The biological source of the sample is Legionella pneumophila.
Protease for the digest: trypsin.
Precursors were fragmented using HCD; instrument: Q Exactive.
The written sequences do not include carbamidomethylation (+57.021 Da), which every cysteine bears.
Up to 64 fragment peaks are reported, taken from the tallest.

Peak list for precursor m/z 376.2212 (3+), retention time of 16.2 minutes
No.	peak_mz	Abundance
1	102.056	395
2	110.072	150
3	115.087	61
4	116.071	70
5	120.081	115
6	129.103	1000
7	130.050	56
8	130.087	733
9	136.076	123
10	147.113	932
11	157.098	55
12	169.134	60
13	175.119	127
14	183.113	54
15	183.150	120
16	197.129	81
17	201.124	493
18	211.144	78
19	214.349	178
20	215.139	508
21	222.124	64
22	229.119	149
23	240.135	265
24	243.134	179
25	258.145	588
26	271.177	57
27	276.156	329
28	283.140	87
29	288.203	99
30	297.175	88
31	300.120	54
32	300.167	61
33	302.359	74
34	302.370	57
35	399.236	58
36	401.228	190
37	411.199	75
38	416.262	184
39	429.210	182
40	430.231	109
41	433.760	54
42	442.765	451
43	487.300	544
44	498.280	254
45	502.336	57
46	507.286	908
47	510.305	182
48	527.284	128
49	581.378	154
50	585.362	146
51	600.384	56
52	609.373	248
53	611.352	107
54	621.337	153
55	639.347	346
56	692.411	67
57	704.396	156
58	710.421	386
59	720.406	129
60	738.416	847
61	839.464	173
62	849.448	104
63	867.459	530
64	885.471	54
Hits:
1. IEE(me)RPIVEK (85%)
Mods: methylation on E3; Molecular formula: C50H87N13O16; Theoretical neutral mass: 1125.6394 Da; Mass error: +2.1 ppm; Matched intensity: 52%; Observed mass: 1125.642 Da; Order not shown by the fragments: E3-R4, I6-V7
Interpreted peaks: 129.103 (y1-H2O), 147.113 (y1), 507.286 (y8^2), 130.087 (y1-NH3), 258.145 (y2-H2O), 215.139 (a2), 442.765 (y7^2), 102.056 (imm. E), 639.347 (b5), 276.156 (y2), 498.280 (y8-H2O^2), 510.305 (internal E(me)RPI), 429.210 (internal EE(me)R), 243.134 (b2), 621.337 (b5-H2O), 585.362 (y5), 611.352 (a5), 411.199 (internal EE(me)R-H2O), 433.760 (y7-H2O^2)